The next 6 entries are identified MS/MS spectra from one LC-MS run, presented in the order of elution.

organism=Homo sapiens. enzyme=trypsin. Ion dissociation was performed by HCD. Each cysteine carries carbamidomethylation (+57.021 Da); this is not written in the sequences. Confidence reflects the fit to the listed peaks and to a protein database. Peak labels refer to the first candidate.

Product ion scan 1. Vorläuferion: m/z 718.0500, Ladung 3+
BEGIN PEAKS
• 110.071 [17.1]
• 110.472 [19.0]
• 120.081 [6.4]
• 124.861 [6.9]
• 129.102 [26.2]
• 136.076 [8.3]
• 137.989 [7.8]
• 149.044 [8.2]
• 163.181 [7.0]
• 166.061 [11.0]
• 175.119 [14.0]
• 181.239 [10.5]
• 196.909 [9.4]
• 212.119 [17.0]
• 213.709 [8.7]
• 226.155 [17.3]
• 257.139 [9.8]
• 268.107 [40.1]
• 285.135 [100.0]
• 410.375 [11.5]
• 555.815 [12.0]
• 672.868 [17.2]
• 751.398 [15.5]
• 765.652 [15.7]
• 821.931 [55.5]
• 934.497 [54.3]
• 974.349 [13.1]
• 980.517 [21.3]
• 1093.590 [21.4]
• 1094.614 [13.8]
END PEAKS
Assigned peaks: [(175.119, "y1 +R"), (980.517, "y8"), (821.931, "y14++"), (934.497, "y16++ +PK"), (285.135, "b2 +FH"), (257.139, "a2"), (226.155, "int PK"), (110.071, "imm(H)"), (120.081, "imm(F)"), (136.076, "imm(Y)")]
Candidate peptides:
1. FHPKPSDLHLQTGYKVER 90%
Backbone bonds with an ion: 4 of 17
Protein match: DNA-directed RNA polymerase II subunit RPB1 (POLR2A, P24928)
Residues: 431-448
Protein's organism: Homo sapiens

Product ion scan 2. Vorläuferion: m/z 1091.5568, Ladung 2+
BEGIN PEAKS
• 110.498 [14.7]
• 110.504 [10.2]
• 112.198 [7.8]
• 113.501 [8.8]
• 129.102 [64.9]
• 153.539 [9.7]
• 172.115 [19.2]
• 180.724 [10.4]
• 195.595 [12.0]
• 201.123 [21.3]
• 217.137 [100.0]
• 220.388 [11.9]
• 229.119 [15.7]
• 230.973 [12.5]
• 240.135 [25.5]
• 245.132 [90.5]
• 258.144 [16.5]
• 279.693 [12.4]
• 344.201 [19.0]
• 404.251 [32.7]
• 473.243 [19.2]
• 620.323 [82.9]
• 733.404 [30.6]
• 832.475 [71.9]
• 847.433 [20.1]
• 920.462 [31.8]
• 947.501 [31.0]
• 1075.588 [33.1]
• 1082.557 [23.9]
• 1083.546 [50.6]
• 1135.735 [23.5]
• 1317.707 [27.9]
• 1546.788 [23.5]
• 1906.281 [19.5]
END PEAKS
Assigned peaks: [(404.251, "y3 +KEK"), (620.323, "y5 +SE"), (733.404, "y6 +L"), (832.475, "y7 +V"), (947.501, "y8 +D"), (1075.588, "y9 +K"), (1317.707, "y11 +NQ"), (1546.788, "y13 +TQ"), (245.132, "b2 +ML"), (344.201, "b3 +V"), (473.243, "b4 +E"), (129.102, "y1-H2O"), (258.144, "y2-H2O"), (217.137, "a2"), (1082.557, "parent-H2O++"), (201.123, "int LS"), (229.119, "int VE")]
Candidate peptides:
1. MLVEYTQNQKDVLSEKEK 99%
Backbone bonds with an ion: 11 of 17
Protein match: Regulation of nuclear pre-mRNA domain-containing protein 1B (RPRD1B, Q9NQG5)
Residues: 257-274
Protein's organism: Homo sapiens

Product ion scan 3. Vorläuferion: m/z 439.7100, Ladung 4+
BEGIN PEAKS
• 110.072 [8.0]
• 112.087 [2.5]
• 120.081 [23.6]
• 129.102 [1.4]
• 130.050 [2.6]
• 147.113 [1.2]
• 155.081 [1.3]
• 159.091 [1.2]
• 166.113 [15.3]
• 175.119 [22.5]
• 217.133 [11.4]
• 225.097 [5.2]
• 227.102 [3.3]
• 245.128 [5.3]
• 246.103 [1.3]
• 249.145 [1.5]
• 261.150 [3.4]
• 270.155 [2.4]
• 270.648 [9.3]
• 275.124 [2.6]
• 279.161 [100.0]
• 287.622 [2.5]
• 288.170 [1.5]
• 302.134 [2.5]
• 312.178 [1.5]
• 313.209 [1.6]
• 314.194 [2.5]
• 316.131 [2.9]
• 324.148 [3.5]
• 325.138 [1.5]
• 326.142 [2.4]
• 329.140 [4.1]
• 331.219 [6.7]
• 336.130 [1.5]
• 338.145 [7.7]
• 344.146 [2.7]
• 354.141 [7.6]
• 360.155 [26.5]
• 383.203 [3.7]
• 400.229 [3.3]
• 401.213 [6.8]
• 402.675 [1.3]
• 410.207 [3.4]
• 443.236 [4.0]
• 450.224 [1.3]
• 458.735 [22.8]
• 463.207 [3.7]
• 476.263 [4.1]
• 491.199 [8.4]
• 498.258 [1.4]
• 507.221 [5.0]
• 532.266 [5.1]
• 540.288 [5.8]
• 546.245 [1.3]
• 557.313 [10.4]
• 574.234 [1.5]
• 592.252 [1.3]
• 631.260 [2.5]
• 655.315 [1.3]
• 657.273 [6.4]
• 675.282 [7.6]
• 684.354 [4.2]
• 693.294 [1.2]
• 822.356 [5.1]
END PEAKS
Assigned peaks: [(175.119, "y1 +R"), (331.219, "y2 +R"), (166.113, "y2++"), (557.313, "y4 +PE"), (279.161, "y4++"), (410.207, "y6++ +FD"), (458.735, "y7++ +P"), (532.266, "y8++ +F"), (130.050, "b1 +(ac)-S"), (354.141, "b3 +SH"), (491.199, "b4 +H"), (246.103, "b4++"), (592.252, "b5 +T"), (693.294, "b6 +T"), (313.209, "y2-H2O"), (314.194, "y2-NH3"), (443.236, "y3-NH3"), (540.288, "y4-NH3"), (270.155, "y4-H2O++"), (270.648, "y4-NH3++"), (655.315, "y5-NH3"), (450.224, "y7-NH3++"), (336.130, "b3-H2O"), (574.234, "b5-H2O"), (287.622, "b5-H2O++"), (675.282, "b6-H2O"), (338.145, "b6-H2O++"), (822.356, "b7-H2O"), (326.142, "a3"), (463.207, "a4"), (217.133, "int FP-CO"), (225.097, "int SH"), (227.102, "int PE"), (245.128, "int FP"), (275.124, "int HH"), (360.155, "int PFD"), (383.203, "int PER"), (507.221, "int FPFD"), (110.072, "imm(H)"), (112.087, "imm(R-NH3)"), (120.081, "imm(F)")]
Candidate peptides:
1. (ac)-SSHHTTFPFDPERR 99%
Backbone bonds with an ion: 10 of 13
Protein match: ATP-dependent DNA helicase Q5 (RECQL5, O94762)
Residues: 2-15
Protein's organism: Homo sapiens

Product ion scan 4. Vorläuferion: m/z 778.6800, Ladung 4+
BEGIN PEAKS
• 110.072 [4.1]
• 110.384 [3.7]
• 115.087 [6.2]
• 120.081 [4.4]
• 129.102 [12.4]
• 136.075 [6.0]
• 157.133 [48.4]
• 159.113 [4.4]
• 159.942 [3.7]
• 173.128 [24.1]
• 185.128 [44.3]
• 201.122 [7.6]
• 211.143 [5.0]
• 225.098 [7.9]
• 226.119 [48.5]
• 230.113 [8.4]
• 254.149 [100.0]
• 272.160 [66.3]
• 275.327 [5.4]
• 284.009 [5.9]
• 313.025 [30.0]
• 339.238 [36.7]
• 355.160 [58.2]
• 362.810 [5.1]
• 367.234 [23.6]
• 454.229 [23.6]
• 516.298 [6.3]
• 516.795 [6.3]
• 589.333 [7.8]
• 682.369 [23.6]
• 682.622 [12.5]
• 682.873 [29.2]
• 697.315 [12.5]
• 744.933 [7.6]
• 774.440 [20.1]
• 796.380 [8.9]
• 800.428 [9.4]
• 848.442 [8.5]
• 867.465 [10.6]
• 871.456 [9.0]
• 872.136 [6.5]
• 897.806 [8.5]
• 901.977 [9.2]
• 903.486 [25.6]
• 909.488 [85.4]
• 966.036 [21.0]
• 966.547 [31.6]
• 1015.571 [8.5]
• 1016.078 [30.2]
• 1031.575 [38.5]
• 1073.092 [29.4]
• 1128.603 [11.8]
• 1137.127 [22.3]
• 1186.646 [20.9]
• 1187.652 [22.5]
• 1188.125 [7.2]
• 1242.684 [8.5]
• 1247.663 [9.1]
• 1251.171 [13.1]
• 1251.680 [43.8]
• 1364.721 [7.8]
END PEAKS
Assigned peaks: [(774.440, "y7"), (903.486, "y8 +E"), (1031.575, "y9 +K"), (516.298, "y9++"), (1247.663, "y11 +TD"), (744.933, "y13++ +KI"), (966.036, "y17++"), (1015.571, "y18++ +V"), (1073.092, "y19++ +D"), (1137.127, "y20++ +Q"), (1186.646, "y21++ +V"), (1251.171, "y22++ +E"), (909.488, "y24+++ +PQ"), (185.128, "b2 +IA"), (272.160, "b3 +S"), (129.102, "y1-H2O"), (1128.603, "y10-H2O"), (800.428, "y14-H2O++"), (1242.684, "y22-NH3++"), (254.149, "b3-H2O"), (367.234, "b4-H2O"), (867.465, "b16-NH3++"), (157.133, "a2"), (173.128, "int SL-CO"), (201.122, "int SL"), (211.143, "int LP"), (226.119, "int PQ"), (355.160, "int PQE"), (454.229, "int PQEV"), (697.315, "int PQEVQD"), (516.795, "y9++ M+1"), (1016.078, "y18++ M+1"), (1251.680, "y22++ M+1")]
Candidate peptides:
1. IASLPQEVQDVSLLEKITDKEAAERLSK at M+1 90%
Backbone bonds with an ion: 14 of 27
Protein match: Regulation of nuclear pre-mRNA domain-containing protein 1B (RPRD1B, Q9NQG5)
Residues: 201-228
Protein's organism: Homo sapiens

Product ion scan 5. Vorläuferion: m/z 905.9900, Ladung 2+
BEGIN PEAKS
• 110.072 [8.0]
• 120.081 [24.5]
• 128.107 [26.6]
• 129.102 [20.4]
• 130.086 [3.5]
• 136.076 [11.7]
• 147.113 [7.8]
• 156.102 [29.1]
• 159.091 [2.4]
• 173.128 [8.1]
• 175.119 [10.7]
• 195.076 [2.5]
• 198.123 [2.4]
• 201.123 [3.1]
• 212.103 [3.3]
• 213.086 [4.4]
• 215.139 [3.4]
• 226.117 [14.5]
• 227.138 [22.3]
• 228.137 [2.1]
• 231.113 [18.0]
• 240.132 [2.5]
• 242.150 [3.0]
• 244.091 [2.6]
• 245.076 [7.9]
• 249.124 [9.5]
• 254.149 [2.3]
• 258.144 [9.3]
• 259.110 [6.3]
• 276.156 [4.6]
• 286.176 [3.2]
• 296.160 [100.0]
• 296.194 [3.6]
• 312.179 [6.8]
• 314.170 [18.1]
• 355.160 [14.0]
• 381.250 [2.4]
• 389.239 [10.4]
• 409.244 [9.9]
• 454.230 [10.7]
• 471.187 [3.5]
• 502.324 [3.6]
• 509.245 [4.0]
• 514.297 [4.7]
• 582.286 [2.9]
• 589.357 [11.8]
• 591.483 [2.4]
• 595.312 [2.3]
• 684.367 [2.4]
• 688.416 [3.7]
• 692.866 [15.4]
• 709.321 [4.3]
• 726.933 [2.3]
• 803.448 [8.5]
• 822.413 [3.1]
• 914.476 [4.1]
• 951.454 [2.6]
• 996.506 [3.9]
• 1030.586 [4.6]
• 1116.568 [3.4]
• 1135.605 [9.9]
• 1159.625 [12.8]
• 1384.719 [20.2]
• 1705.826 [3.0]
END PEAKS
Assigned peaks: [(147.113, "y1 +K"), (276.156, "y2 +E"), (389.239, "y3 +L"), (502.324, "y4 +L"), (589.357, "y5 +S"), (688.416, "y6 +V"), (803.448, "y7 +D"), (1030.586, "y9 +VQ"), (1159.625, "y10 +E"), (1384.719, "y12 +PQ"), (692.866, "y12++"), (156.102, "b1 +(ac)-I"), (227.138, "b2 +A"), (314.170, "b3 +S"), (129.102, "y1-H2O"), (130.086, "y1-NH3"), (258.144, "y2-H2O"), (914.476, "y8-NH3"), (684.367, "y12-NH3++"), (296.160, "b3-H2O"), (409.244, "b4-H2O"), (128.107, "a1"), (286.176, "a3"), (173.128, "int SL-CO"), (198.123, "int PQ-CO"), (201.123, "int SL"), (226.117, "int PQ"), (244.091, "int QD"), (355.160, "int PQE"), (454.230, "int PQEV"), (582.286, "int PQEVQ")]
Candidate peptides:
1. (ac)-IASLPQEVQDVSLLEK 99%
Backbone bonds with an ion: 13 of 15
Protein match: Regulation of nuclear pre-mRNA domain-containing protein 1B (RPRD1B, Q9NQG5)
Residues: 201-216
Protein's organism: Homo sapiens

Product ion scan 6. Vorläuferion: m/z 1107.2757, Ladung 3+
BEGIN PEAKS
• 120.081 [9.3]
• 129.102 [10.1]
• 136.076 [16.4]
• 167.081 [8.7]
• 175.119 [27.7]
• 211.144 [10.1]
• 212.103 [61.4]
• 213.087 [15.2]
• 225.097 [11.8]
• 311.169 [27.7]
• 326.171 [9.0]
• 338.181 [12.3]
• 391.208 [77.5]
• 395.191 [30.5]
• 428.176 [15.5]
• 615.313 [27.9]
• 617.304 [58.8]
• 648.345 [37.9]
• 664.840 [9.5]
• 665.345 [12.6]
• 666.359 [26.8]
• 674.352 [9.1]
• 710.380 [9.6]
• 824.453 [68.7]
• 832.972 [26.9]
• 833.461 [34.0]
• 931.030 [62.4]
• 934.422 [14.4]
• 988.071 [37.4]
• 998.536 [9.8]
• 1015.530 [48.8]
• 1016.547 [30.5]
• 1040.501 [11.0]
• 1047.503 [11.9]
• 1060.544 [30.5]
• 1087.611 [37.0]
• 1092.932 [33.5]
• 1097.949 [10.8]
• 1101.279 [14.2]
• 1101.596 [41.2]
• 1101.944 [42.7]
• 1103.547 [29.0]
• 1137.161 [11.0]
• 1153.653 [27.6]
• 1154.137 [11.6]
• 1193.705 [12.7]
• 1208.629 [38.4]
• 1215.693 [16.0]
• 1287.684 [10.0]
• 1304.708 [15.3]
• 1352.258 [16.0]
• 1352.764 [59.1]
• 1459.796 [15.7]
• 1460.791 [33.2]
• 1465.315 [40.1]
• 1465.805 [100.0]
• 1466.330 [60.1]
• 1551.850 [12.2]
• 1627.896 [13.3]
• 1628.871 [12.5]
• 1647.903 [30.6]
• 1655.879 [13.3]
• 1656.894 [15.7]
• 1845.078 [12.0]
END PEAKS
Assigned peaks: [(175.119, "y1 +R"), (1015.530, "y10"), (832.972, "y16++"), (931.030, "y18++ +PV"), (1087.611, "y21++ +TVL"), (1137.161, "y22++ +V"), (1193.705, "y23++ +I"), (1352.258, "y25++ +WM"), (1465.315, "y27++ +PE"), (391.208, "b3 +YAR"), (617.304, "b5 +PE"), (934.422, "b7 +WM"), (1047.503, "b8 +I"), (1459.796, "b12"), (1655.879, "b14 +PV"), (1465.805, "b26++"), (1647.903, "y16-NH3"), (824.453, "y16-NH3++"), (615.313, "b10-H2O++"), (664.840, "b11-H2O++"), (665.345, "b11-NH3++"), (1016.547, "b18-H2O++"), (1627.896, "a14"), (1101.279, "parent-H2O+++"), (1101.596, "parent-NH3+++"), (211.144, "int LP"), (136.076, "imm(Y)"), (1656.894, "b14 M+1")]
Candidate peptides:
1. YARPEWMIVTVLPVPPLSVRPAVVMQGSAR 90%
Backbone bonds with an ion: 10 of 29
Protein match: DNA-directed RNA polymerase II subunit RPB1 (POLR2A, P24928)
Residues: 242-271
Protein's organism: Homo sapiens